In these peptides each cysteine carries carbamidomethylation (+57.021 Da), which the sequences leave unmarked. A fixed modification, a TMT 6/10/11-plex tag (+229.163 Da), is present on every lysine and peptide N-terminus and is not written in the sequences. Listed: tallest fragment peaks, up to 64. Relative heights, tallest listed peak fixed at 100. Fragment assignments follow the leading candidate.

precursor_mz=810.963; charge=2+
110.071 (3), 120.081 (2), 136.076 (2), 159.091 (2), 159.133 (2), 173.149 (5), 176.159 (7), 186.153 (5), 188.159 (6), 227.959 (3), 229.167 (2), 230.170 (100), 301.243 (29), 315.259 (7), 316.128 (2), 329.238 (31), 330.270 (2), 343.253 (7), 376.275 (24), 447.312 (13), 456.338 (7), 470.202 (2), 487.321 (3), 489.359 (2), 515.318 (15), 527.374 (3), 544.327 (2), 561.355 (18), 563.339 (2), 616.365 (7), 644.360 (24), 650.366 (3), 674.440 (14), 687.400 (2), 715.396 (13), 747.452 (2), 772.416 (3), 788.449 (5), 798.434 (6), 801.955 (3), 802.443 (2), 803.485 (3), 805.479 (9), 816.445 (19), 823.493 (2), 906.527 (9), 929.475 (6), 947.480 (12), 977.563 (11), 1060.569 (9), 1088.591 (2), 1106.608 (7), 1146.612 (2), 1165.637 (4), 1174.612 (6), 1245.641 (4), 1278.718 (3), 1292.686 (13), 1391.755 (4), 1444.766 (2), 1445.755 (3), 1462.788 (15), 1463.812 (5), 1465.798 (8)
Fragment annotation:
- y1 +K, 376.275
- y2 +A, 447.312
- y3 +N, 561.355
- y4 +L, 674.440
- y5 +M, 805.479
- y6 +T, 906.527
- y7 +A, 977.563
- y8 +E, 1106.608
- y9 +W, 1292.686
- b1 +V, 329.238
- b2 +W, 515.318
- b3 +E, 644.360
- b4 +A, 715.396
- b5 +T, 816.445
- b6 +M, 947.480
- b7 +L, 1060.569
- b8 +N, 1174.612
- b9 +A, 1245.641
- y3-NH3, 544.327
- y5-NH3, 788.449
- y8-H2O, 1088.591
- b5-H2O, 798.434
- b6-H2O, 929.475
- a1, 301.243
- a2, 487.321
- a3, 616.365
- a4, 687.400
- a8, 1146.612
- prec-H2O²⁺, 801.955
- prec-NH3²⁺, 802.443
- internal WE, 316.128
- imm(W), 159.091
- tag ion, 230.170
Rank 1: VWEATMLNAK, probability 99%
Calculated monoisotopic mass: 1619.9111 Da
Matched intensity: 77%
Backbone bonds with an ion: 9 of 9
Protein: Pinin, isoform B (Pnn, A8JQW3)

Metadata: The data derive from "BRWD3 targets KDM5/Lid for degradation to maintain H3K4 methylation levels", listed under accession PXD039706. Organism(s): Drosophila melanogaster. Experimental condition: material: embryos; time: 18-24 h after egg laying; extract: anti-HA immunoprecipitation; mixed conditions: BRWD3-HA IP and Oregon-R control IP, 3 replicates each. Proteolysis: trypsin. Note that the data were acquired on Orbitrap Fusion with HCD fragmentation.